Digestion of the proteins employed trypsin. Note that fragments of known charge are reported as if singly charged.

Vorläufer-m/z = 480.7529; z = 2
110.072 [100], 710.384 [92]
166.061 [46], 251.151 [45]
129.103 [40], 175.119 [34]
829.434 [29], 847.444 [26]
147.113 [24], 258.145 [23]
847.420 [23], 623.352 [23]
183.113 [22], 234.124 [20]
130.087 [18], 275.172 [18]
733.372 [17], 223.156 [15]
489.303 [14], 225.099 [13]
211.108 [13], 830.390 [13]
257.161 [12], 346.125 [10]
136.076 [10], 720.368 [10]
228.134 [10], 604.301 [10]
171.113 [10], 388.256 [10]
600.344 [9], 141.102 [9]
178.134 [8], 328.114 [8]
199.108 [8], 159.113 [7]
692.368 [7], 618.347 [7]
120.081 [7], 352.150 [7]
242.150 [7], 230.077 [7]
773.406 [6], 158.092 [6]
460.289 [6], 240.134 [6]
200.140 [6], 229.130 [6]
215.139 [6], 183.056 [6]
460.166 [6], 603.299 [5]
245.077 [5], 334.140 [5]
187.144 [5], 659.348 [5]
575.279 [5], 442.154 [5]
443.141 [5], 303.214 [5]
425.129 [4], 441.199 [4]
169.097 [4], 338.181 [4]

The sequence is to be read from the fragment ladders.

The 2+ precursor at m/z 480.7529 corresponds to a neutral mass of 959.491 Da.

y ions read from the C-terminal end; the starting point is water plus a proton (19.018):
y1 147.113: +128.095 = K
y2 275.172: +128.059 = Q
y3 388.256: +113.084 = L/I
y4 489.303: +101.047 = T
y5 618.347: +129.044 = E
y6 733.372: +115.025 = D
y7 847.420: +114.048 = N
Beyond the last y ion, up to the whole peptide (MH+): 113.08 = L/I

Peptide match LNDETLQK; calc. mass 959.492 Da. Caveat: nothing in these steps tells L from I.

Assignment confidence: firm, 99%
Matched peaks: 129.103 y1-H2O, 147.113 y1, 258.145 y2-NH3, 847.420 y7, 130.087 y1-NH3, 275.172 y2, 733.372 y6, 489.303 y4, 211.108 b2-NH3, 830.390 y7-NH3, 257.161 y2-H2O, 346.125 DET internal, 228.134 b2, 388.256 y3, 328.114 DET-H2O internal, 618.347 y5, 200.140 a2, 460.166 NDET internal